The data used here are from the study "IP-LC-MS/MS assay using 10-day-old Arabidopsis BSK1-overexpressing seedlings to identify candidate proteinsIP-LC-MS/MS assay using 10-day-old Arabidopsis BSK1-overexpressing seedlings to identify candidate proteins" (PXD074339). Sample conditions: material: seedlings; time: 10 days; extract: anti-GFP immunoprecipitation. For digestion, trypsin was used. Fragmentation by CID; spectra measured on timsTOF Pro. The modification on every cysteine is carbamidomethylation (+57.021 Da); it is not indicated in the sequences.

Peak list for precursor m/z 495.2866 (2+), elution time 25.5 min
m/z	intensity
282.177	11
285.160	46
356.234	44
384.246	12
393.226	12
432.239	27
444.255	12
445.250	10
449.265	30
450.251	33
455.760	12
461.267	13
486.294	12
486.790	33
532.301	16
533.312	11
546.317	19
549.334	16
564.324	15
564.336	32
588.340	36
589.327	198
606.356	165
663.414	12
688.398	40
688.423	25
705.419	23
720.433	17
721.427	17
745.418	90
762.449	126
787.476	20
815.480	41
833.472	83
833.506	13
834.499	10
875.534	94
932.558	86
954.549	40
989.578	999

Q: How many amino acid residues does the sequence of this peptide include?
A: 10 amino acid residues.

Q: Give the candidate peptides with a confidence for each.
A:
* GGLGVGAFRR - very strong

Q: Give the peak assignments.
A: b4 285.160, internal GAFR 432.239, y3-NH3 461.267, y4 549.334, y5-NH3 589.327, y5 606.356, y6-NH3 688.398, y7-NH3 745.418, y7 762.449, y8 875.534, y9 932.558, precursor 989.578

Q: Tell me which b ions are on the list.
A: b4.

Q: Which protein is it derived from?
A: Small ribosomal subunit protein eS19z (RPS19A, Q9SGA6), residues 69 to 78 (not unique: other genes encoding it, 3).